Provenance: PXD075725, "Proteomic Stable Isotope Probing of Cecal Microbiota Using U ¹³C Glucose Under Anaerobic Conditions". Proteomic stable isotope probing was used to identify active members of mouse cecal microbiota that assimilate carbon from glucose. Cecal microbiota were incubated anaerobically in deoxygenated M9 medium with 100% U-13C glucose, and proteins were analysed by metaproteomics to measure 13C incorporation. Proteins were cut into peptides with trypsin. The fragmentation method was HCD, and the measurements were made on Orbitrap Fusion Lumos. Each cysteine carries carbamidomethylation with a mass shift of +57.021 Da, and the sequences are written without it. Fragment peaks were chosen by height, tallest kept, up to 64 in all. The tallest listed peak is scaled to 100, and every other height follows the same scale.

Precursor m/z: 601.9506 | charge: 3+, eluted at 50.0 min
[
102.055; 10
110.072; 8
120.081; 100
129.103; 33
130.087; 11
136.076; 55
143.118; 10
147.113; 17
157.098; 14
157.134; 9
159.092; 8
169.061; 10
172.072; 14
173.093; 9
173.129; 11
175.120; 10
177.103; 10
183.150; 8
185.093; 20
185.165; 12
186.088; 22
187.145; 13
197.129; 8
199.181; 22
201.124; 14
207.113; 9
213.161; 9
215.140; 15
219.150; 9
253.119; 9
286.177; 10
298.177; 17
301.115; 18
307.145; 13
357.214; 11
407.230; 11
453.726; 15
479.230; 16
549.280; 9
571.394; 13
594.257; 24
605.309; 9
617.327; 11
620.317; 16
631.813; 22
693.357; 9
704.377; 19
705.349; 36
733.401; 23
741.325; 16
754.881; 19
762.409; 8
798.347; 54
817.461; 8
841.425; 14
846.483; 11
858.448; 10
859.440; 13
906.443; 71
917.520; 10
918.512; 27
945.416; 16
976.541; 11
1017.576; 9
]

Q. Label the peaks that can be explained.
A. y1 +K (147.113), y2 +C (307.145), y4 +TA (479.230), y5 +D (594.257), y6 +F (741.325), y7 +G (798.347), y8 +F (945.416), b7 (859.440), y1-H2O (129.103), y1-NH3 (130.087), b7-H2O (841.425), Imm-E (102.055), Imm-F (120.081), Imm-W (159.092)

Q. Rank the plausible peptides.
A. NKWIETSFGFDTACK
Chance of being right: 0.99

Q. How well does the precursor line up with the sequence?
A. The m/z calculates to 601.9505, so the error is +0.1 ppm.

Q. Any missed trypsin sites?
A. 1: after K2.

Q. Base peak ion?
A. m/z 120.081, ion Imm-F, the immonium ion of phenylalanine.